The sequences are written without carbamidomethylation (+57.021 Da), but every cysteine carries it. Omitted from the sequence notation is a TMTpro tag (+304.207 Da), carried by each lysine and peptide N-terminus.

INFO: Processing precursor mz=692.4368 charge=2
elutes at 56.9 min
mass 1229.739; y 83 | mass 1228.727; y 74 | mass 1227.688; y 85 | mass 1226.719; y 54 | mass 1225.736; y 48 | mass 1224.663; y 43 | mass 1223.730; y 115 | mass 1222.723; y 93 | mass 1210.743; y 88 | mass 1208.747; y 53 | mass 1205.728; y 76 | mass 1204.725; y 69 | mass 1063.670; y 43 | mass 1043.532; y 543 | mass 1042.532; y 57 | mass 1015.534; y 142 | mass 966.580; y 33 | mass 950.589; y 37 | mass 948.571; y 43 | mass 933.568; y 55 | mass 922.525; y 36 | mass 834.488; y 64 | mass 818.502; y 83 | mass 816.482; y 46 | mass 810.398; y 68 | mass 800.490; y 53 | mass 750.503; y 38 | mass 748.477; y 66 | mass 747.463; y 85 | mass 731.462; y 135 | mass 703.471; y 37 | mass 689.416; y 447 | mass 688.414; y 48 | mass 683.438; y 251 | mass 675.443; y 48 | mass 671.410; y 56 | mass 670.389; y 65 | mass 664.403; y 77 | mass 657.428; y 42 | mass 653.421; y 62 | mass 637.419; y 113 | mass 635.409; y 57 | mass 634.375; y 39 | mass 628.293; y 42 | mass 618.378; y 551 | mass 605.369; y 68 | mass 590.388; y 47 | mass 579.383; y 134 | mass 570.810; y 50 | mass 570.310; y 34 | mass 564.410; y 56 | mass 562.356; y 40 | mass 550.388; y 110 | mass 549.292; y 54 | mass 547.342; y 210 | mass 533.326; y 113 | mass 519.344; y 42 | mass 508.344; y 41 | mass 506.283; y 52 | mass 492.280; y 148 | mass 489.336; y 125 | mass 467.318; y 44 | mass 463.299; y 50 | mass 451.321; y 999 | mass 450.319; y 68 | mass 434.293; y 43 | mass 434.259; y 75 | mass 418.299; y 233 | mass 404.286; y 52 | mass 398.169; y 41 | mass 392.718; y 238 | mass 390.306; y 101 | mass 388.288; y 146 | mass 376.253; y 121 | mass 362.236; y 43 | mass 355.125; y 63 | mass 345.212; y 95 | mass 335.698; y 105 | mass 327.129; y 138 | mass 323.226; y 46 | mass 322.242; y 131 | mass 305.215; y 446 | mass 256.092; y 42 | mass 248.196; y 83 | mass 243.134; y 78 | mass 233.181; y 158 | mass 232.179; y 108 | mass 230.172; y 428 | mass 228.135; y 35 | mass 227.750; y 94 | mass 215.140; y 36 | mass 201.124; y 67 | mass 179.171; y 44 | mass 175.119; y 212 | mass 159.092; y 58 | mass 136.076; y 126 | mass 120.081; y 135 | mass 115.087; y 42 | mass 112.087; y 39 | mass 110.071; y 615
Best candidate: LTDLSVK
Confidence in the match: almost certain
Competing matches: none found
Modified residues: only the fixed ones
Chemical formula: C50[13C]14H112N10[15N]4O18
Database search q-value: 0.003
Organism: Homo sapiens
Order not shown by the fragments: none
Marked peaks:
y(1)	451.32
y(2)	550.39
y(3)	637.42
y(4)	750.50
y(6)	966.58
b(1)	418.30
b(2)	519.34
b(3)	634.38
b(4)	747.46
b(5)	834.49
b(6)	933.57
y(1)-NH3	434.29
y(6)-H2O	948.57
b(5)-H2O	816.48
a(1)	390.31
parent-H2O^2	683.44
cleaved tag	305.22

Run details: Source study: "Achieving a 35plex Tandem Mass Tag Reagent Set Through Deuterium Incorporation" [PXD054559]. Material from Homo sapiens was analysed. Sample conditions: material: cells. Digestion of the proteins employed trypsin. The data were collected using HCD fragmentation.